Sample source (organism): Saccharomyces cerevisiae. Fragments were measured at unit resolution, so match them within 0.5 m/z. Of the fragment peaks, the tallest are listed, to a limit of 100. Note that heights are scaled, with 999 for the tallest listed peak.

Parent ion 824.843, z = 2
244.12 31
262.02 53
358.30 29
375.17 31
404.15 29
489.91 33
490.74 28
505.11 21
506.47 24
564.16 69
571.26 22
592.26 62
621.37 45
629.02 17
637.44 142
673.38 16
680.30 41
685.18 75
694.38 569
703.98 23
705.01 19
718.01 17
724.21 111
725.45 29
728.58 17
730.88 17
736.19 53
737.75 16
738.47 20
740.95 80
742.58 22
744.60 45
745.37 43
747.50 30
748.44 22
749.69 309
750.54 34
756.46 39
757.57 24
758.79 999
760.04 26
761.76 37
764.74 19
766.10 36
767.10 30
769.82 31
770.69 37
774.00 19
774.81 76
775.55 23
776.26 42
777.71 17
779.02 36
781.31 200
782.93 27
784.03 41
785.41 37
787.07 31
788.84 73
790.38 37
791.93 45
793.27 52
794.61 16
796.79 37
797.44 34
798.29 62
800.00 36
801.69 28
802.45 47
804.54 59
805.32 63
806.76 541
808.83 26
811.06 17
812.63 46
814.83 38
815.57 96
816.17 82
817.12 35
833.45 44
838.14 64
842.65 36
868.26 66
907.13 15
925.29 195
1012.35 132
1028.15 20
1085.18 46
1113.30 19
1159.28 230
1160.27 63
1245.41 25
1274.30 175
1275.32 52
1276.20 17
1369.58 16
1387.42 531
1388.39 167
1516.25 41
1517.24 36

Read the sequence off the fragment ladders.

The precursor at m/z 824.843 with charge 2+ has a neutral mass of 1647.671 Da.

y series from the C-terminal end, starting value H2O + H+ (19.018):
y2 262.02: +243.00 = perhaps D + Q, or E + N, or G + W, or R + S (order unknown)
y3 375.17: +113.15 = L/I
y5 637.44: +262.27 = perhaps D + F, or D + M(+15.99), or M + M, or V + Y (order unknown)
y6 724.21: +86.77 = S
y8 868.26: +144.05 = perhaps G + S (order unknown)
y10 1085.18: +216.92 = perhaps C(+57.02) + G (order unknown)
y11 1245.41: +160.23 = C(+57.02)
Last y ion to whole peptide (MH+): 403.27 = tentatively S + S, after taking off the terminal +229.16

b-ion ladder, read starting at the N-terminus, from a single proton (1.007):
b2 404.15: +403.14 = tentatively S + S, after taking off the terminal +229.16
b3 564.16: +160.01 = C(+57.02)
b4 621.37: +57.21 = G
b5 781.31: +159.94 = C(+57.02)
b6 838.14: +56.83 = G
b7 925.29: +87.15 = S
b8 1012.35: +87.06 = S
b9 1159.28: +146.93 = F
b10 1274.30: +115.02 = D
b11 1387.42: +113.12 = L/I
Mass difference, last b ion to MH+ minus H2O: 243.25 = perhaps D + Q, or E + N, or G + W, or R + S (order unknown)

That gives {403.14}C(+57.02)GC(+57.02)GSSFDL{243.00}; these steps do not settle the rest. Read L as L or I.

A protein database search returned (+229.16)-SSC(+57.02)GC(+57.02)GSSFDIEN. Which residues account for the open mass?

403.14 = (+229.16)-SS (calculated 403.227)
243.00 = EN (calculated 243.086)
Whole peptide: calculated 1647.671 Da, measured 1647.671.

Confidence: 0.99
Peak assignments: 262.02 (y2), 375.17 (y3), 637.44 (y5), 724.21 (y6), 868.26 (y8), 1085.18 (y10), 1245.41 (y11), 404.15 (b2), 564.16 (b3), 621.37 (b4), 781.31 (b5), 838.14 (b6), 925.29 (b7), 1012.35 (b8), 1159.28 (b9), 1274.30 (b10), 1387.42 (b11), 793.27 (y7-H2O), 815.57 (precursor-H2O²⁺), 1160.27 (b9 13C), 1275.32 (b10 13C), 1388.39 (b11 13C)